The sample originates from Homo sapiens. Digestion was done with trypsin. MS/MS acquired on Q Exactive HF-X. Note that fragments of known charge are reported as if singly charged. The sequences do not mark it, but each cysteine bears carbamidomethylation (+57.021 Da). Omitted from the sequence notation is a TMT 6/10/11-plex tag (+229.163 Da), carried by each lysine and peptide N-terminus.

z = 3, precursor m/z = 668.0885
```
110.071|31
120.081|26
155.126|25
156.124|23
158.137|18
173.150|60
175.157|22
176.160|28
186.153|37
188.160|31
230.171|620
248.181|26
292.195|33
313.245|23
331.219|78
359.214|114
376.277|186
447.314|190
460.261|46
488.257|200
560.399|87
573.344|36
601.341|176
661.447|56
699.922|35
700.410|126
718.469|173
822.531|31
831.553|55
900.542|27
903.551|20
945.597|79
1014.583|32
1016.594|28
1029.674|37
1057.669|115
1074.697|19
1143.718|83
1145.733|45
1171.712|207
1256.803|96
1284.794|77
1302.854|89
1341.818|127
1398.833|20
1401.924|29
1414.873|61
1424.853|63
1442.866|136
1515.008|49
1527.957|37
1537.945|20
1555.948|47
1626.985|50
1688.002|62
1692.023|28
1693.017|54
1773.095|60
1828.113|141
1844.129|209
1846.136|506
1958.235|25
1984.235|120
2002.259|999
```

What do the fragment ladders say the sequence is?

The 3+ precursor at m/z 668.0885 corresponds to a neutral mass of 2001.244 Da.

Series: y; read from: C-terminus; start: water plus a proton (19.018):
y1 376.277: +357.259 = K(+229.16)
y2 447.314: +71.037 = A
y3 560.399: +113.085 = L/I
y4 661.447: +101.048 = T
y5 718.469: +57.022 = G
y6 831.553: +113.084 = L/I
y7 945.597: +114.044 = N
y8 1302.854: +357.257 = K(+229.16)
y9 1401.924: +99.070 = V
y10 1515.008: +113.084 = L/I
Subtract the last y ion from the whole peptide (MH+): 487.24 = a gap consistent with E + E, after taking off the terminal +229.16

b series, read from the N-terminus, starting from a proton (1.007):
b1 359.214: +358.207 = E with the terminal +229.16
b2 488.257: +129.043 = E
b3 601.341: +113.084 = L/I
b4 700.410: +99.069 = V
b5 1057.669: +357.259 = K(+229.16)
b6 1171.712: +114.043 = N
b7 1284.794: +113.082 = L/I
b8 1341.818: +57.024 = G
b9 1442.866: +101.048 = T
b10 1555.948: +113.082 = L/I
b11 1626.985: +71.037 = A
(MH+ - H2O) less the final b ion: 357.26 = K(+229.16)

The peptide EELVKNLGTIAK is the match, with a theoretical mass of 2001.244 Da. Note that the steps do not separate L from I.

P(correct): 0.99
Peak assignments: 230.171 whole tag, 331.219 a1, 359.214 b1, 376.277 y1, 447.314 y2, 460.261 a2, 488.257 b2, 560.399 y3, 573.344 a3, 601.341 b3, 661.447 y4, 700.410 b4, 718.469 y5, 822.531 y11(2+), 831.553 y6, 945.597 y7, 1029.674 a5, 1057.669 b5, 1143.718 a6, 1171.712 b6, 1256.803 a7, 1284.794 b7, 1302.854 y8, 1341.818 b8, 1401.924 y9, 1414.873 a9, 1424.853 b9-H2O, 1442.866 b9, 1515.008 y10, 1527.957 a10, 1537.945 b10-H2O, 1555.948 b10, 1626.985 b11, 2002.259 p